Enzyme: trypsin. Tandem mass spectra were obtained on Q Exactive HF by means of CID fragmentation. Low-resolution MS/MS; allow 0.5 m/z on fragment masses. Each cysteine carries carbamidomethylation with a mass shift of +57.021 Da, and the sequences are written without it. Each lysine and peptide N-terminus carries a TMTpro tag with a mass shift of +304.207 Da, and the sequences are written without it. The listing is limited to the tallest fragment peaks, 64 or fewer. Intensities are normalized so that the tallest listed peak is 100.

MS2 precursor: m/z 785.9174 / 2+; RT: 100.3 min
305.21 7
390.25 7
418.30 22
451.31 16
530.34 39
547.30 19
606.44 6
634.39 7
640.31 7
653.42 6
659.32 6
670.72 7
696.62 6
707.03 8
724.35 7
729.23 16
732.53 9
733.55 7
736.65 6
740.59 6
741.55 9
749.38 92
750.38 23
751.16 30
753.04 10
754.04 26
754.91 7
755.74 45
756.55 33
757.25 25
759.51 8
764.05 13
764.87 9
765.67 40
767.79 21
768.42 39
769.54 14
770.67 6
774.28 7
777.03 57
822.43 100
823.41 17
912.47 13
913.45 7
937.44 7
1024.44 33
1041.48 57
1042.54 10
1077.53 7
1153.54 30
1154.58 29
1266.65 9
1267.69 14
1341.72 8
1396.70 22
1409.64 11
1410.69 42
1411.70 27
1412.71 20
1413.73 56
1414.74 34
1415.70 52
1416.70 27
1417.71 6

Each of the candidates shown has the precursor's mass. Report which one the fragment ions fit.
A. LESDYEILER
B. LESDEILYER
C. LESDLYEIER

Answer: A
Count the b and y ions that match: 14 for A, 10 for B and 11 for C.

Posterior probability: 0.99
Ions assigned: a1 at 390.25; b1 at 418.30; y4 at 530.34; b2 at 547.30; a3 at 606.44; b3 at 634.39; y5 at 659.32; b4 at 749.38; b4 13C at 750.38; precursor-H2O²⁺ at 777.03; y6 at 822.43; y6 13C at 823.41; b5 at 912.47; b5 13C at 913.45; y7 at 937.44; y8 at 1024.44; b6 at 1041.48; b6 13C at 1042.54; y9 at 1153.54; b8 at 1267.69; b9 at 1396.70